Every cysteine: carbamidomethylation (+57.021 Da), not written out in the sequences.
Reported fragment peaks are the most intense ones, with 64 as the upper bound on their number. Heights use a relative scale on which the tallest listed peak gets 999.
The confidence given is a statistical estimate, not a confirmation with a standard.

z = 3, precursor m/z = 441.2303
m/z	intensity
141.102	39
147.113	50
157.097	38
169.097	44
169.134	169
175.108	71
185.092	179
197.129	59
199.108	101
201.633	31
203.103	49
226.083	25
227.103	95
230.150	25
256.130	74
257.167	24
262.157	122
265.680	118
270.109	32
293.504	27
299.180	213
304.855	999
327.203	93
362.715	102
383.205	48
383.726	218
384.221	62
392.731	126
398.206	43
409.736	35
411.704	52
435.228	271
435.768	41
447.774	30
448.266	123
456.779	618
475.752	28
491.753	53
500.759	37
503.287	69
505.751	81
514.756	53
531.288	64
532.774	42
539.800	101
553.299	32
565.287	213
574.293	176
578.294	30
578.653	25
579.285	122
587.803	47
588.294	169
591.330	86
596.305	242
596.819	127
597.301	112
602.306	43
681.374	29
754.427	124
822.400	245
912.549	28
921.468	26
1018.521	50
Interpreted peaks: [(147.113, "y1"), (226.083, "b2-18"), (409.736, "y7-17^2"), (435.228, "parent-18^3"), (505.751, "b9-18^2"), (514.756, "b9^2"), (531.288, "y9-17^2"), (539.800, "y9^2"), (579.285, "b10-18^2"), (588.294, "b10^2"), (591.330, "y5-17"), (596.819, "y10^2")]
Best candidate: ENGWRARSAFK [highly likely, 90%]
Mods: none | Monoisotopic mass: 1320.6687 Da | Share of listed intensity explained: 17% | Bond coverage: 4 of 10 | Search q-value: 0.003 | Observed mass: 1320.669 Da | Order taken from the database: G3-A9

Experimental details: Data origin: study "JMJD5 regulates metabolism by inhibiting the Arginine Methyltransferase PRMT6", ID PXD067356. Organisms in this study: Homo sapiens and Mus musculus. Experimental condition: genotype: JMJD5 wild type. Digest: trypsin. MS/MS on Orbitrap Fusion Lumos, fragmentation by HCD.